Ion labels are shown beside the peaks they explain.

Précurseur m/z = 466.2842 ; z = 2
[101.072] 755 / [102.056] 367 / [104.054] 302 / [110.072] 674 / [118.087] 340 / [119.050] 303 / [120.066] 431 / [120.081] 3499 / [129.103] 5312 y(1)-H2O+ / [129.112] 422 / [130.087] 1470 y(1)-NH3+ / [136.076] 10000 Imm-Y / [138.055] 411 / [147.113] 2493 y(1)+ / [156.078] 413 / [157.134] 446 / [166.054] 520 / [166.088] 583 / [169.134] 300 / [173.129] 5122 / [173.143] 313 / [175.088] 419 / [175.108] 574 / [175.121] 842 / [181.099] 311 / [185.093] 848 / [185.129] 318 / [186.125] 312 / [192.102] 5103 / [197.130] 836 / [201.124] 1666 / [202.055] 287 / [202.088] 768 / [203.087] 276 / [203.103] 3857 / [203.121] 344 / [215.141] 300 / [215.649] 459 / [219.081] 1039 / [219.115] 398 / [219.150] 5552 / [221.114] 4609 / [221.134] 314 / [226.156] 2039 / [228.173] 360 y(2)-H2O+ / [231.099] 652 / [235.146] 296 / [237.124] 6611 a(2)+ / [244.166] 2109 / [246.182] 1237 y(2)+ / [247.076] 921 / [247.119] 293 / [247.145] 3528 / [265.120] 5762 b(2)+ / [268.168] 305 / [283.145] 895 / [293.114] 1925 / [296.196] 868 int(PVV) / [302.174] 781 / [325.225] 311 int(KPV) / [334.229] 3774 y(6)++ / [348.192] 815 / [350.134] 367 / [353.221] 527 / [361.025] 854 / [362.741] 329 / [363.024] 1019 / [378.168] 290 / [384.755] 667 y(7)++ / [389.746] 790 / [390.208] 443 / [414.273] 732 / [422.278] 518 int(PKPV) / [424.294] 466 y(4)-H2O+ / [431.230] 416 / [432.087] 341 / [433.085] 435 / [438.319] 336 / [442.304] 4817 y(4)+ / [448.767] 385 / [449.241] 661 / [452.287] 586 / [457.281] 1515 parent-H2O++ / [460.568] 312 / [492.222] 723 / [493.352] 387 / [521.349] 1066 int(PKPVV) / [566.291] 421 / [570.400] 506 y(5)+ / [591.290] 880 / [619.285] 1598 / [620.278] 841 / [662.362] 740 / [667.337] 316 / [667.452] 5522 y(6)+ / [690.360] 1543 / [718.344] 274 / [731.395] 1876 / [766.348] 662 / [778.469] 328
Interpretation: YTPKPVVK
Match probability: 98%
Modified residues: none | Chemical formula: C45H74N10O11 | Calculated mass: 930.5539 Da | Bonds covered: 6 of 7 | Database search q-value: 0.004 | Source protein: BAT2 N-terminal domain-containing protein (AXG93_1487s1160, A0A176WN51) | Protein's organism: Marchantia polymorpha | Precursor neutral mass: 930.554 Da

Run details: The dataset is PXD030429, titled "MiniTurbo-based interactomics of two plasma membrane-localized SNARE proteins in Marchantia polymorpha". Material from Marchantia polymorpha was analysed. Digestion: trypsin. Acquisition: HCD on Q Exactive.